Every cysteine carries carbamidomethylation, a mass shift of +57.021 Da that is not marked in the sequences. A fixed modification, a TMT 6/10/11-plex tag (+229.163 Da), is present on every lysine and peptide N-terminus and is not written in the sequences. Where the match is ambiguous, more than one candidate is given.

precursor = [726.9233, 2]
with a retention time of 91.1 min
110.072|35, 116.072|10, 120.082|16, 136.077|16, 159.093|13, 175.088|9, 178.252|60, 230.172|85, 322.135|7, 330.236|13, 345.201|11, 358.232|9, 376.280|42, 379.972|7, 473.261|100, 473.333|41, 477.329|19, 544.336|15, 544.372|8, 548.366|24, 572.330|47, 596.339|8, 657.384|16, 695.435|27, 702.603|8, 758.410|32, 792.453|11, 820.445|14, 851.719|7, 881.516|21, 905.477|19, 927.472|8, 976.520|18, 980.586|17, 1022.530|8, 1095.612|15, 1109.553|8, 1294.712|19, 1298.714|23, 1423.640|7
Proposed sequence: QDVWFATK 99%
Modifications: only the fixed ones | Formula: C63[13C]8H107N13[15N]2O17 | Calculated monoisotopic mass: 1451.8178 Da | Bonds covered: 7 of 7 | From protein: Isocitrate dehydrogenase [NADP] (Dhaf_1523, B8FP50) | Protein positions: 203-210 | Observed mass: 1451.832 Da
Interpreted peaks:
| m/z | ion |
|---|---|
| 120.082 | imm(F) |
| 159.093 | imm(W) |
| 230.172 | cleaved tag |
| 330.236 | a_1 |
| 358.232 | b_1 |
| 376.280 | y_1 |
| 473.261 | b_2 |
| 477.329 | y_2 |
| 544.336 | a_3 |
| 548.366 | y_3 |
| 572.330 | b_3 |
| 695.435 | y_4 |
| 758.410 | b_4 |
| 881.516 | y_5 |
| 905.477 | b_5 |
| 976.520 | b_6 |
| 980.586 | y_6 |
| 1095.612 | y_7 |

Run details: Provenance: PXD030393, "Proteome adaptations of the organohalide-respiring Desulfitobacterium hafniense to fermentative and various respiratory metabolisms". The sample was obtained from Desulfitobacterium hafniense DCB-2. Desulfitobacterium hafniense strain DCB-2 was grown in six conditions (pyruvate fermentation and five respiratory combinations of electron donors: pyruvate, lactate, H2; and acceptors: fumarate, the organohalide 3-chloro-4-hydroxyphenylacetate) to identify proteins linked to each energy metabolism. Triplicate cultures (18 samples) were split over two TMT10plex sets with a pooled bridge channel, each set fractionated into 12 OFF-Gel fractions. Conditions of this sample: strain: DCB-2; material: cells; extract: OFF-Gel peptide fraction; fraction: 05. Proteolysis was carried out with trypsin. Instrument: Orbitrap Fusion Lumos (fragmentation by HCD).